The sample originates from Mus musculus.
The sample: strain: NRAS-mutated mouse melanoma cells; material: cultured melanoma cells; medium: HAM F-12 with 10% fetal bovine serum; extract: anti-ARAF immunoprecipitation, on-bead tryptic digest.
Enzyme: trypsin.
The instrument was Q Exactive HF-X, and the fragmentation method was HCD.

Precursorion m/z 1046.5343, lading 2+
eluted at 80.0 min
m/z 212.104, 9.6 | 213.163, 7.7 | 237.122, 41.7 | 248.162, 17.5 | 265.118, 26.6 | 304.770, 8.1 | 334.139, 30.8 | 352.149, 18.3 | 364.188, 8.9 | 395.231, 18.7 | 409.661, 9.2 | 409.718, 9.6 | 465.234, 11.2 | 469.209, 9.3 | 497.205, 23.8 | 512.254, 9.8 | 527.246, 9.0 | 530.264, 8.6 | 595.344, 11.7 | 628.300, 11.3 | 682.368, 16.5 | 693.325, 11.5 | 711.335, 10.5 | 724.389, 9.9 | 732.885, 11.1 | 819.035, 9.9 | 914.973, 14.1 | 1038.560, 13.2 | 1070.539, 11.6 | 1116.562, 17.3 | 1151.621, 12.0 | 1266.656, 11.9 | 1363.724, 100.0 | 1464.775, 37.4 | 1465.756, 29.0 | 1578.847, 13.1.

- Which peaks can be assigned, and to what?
  y2 +TK at 248.162, y3 +F at 395.231, y5 +TV at 595.344, y6 +E at 724.389, y8 +WK at 1038.560, y10 +DL at 1266.656, y11 +P at 1363.724, y11^2 at 682.368, y12 +T at 1464.775, y12^2 at 732.885, b2 +TY at 265.118, b3 +S at 352.149, b5 +YL at 628.300, b3-H2O at 334.139, b4-H2O at 497.205, b6-H2O at 711.335, a2 at 237.122, int(SYL) at 364.188, int(SYLT) at 465.234, int(PDLW) at 512.254, int(YSYL) at 527.246

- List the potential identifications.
  TYSYLTPDLWKETVFTK
Match confidence: 99%
Other possibilities: nothing close

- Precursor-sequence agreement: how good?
  Calculation gives m/z 1046.5355, hence an error of -1.2 ppm.

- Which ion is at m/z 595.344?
  The peak at m/z 595.344 is assigned to y5, which represents the last 5 residues (TVFTK), charge 1+.